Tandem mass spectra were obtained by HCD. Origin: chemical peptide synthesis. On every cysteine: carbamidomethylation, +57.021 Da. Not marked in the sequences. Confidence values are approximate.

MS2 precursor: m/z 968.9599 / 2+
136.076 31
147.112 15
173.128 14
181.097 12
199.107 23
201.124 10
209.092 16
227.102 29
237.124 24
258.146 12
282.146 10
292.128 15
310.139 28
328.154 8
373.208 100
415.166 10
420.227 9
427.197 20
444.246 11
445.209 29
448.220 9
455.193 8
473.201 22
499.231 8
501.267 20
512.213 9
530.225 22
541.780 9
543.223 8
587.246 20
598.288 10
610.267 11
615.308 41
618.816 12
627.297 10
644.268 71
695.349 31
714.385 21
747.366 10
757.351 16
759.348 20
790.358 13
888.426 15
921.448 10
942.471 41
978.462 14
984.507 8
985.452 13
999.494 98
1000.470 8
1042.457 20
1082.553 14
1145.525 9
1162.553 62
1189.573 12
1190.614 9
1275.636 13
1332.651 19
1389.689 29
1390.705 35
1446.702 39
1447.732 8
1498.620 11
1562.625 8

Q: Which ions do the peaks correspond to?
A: 147.11 = y1 | 373.21 = y3 | 444.25 = y4 | 501.27 = y5 | 615.31 = y6 | 714.39 = y7 | 942.47 = y9 | 999.49 = y10 | 1162.55 = y11 | 1275.64 = y12 | 1332.65 = y13 | 1389.69 = y14 | 695.35 = y14^2+ | 1446.70 = y15 | 227.10 = b2 | 328.15 = b3 | 258.15 = y2-H2O | 598.29 = y6-NH3 | 1145.53 = y11-NH3 | 209.09 = b2-H2O | 310.14 = b3-H2O | 473.20 = b4-H2O | 530.23 = b5-H2O | 587.25 = b6-H2O | 644.27 = b7-H2O | 757.35 = b8-H2O | 199.11 = a2 | 499.23 = int(PMVNG) | 136.08 = Y immonium

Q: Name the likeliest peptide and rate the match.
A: EPTYGGGLYGPMVNGAPEK
Estimated probability: 99%
Runners-up: none found

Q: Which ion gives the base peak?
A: Peak at m/z 373.208, assigned y3: the last 3 residues (PEK), charge 1+.

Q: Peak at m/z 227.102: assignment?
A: m/z 227.102 corresponds to b2, i.e. the first 2 residues (EP), charge 1+.

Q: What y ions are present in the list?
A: y1, y3, y4, y5, y6, y7, y9, y10, y11, y12, y13, y14 and y15.

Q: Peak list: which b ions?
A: b2 and b3.